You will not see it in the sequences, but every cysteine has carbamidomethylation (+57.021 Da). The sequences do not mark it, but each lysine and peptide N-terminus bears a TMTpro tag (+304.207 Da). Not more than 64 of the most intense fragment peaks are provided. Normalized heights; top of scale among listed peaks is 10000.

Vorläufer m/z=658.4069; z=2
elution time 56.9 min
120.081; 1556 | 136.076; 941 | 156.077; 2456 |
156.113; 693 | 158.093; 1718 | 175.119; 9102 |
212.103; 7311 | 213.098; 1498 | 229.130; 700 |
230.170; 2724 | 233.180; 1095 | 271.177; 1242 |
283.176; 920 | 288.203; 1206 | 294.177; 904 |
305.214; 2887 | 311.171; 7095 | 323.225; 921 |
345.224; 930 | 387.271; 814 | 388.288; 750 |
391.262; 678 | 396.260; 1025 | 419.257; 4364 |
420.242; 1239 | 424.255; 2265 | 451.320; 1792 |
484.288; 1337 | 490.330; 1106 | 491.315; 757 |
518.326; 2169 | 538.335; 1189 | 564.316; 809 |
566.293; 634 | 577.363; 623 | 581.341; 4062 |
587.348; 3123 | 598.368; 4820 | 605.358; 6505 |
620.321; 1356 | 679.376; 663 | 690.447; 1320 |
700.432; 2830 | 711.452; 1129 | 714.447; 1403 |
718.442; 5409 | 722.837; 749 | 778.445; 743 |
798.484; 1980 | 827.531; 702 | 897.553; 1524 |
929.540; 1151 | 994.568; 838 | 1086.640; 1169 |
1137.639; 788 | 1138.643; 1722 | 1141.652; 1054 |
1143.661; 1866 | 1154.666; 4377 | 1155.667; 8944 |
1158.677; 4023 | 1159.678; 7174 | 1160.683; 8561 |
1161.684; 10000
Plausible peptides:
  NVSIPNVLR: almost certain
Mods: only the fixed ones
Formula: C52[13C]7H103N15[15N]2O16
Precursor mass error: +3.7 ppm
Share of listed intensity explained: 45%
Bond coverage: 7 of 8
Protein: N-acyl-phosphatidylethanolamine-hydrolyzing phospholipase D (Napepld, Q769K2)
Position in protein: 74-82
Interpreted peaks: y1-NH3 (158.093) | y1 (175.119) | y2-NH3 (271.177) | y2 (288.203) | intact tag (305.214) | int(PNV) (311.171) | y3 (387.271) | a1 (391.262) | b1 (419.257) | int(IPNV) (424.255) | y4-NH3 (484.288) | a2 (490.330) | b2 (518.326) | a3 (577.363) | y5-NH3 (581.341) | b3-H2O (587.348) | y5 (598.368) | b3 (605.358) | a4 (690.447) | b4-H2O (700.432) | y6 (711.452) | b4 (718.442) | y7 (798.484) | y8 (897.553) | b6 (929.540)

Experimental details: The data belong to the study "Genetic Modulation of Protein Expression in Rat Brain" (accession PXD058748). The biological source of the sample is Rattus norvegicus. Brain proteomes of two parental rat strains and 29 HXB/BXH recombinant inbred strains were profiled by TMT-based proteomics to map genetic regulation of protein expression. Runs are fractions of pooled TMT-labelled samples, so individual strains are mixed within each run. Sample details: material: whole brain. The enzyme used for digestion was trypsin. The measurements used Orbitrap Fusion as the mass spectrometer and HCD for fragmentation.